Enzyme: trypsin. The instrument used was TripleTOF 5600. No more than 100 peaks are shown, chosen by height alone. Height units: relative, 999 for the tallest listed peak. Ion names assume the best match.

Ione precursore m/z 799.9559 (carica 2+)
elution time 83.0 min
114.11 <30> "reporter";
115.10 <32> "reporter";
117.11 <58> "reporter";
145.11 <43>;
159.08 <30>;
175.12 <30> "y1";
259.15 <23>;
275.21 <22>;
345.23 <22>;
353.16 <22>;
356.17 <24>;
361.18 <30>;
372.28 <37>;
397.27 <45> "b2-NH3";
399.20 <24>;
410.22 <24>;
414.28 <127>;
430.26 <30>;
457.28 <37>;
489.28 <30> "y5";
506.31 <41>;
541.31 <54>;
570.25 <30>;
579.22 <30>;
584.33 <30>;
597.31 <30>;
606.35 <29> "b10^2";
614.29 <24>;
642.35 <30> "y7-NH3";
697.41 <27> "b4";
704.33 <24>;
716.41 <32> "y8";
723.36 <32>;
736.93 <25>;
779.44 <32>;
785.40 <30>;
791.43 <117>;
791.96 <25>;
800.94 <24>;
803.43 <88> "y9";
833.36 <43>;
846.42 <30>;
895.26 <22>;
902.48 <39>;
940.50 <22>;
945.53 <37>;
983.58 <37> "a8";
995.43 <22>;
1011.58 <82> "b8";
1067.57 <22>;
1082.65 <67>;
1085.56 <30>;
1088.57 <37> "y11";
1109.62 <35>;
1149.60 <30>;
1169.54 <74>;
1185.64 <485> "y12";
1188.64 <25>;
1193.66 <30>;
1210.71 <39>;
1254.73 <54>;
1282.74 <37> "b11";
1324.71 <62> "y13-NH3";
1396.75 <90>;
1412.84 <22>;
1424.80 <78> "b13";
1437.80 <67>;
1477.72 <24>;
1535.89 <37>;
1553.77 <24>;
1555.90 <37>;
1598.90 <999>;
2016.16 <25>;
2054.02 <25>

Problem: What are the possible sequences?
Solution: [iTRAQ4plex]-LRPWVSGAVTAAAR
Estimated confidence: near certain, 99%

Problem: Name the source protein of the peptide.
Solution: Malate dehydrogenase (DN052_04360, A0A2W1K5N7), residues 392 to 405.

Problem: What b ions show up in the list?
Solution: b4, b8, b10, b11 and b13.

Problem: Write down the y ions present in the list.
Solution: y1, y5, y8, y9, y11 and y12.

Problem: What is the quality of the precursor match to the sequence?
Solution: The theoretical m/z is 799.9660, which gives an error of -12.6 ppm.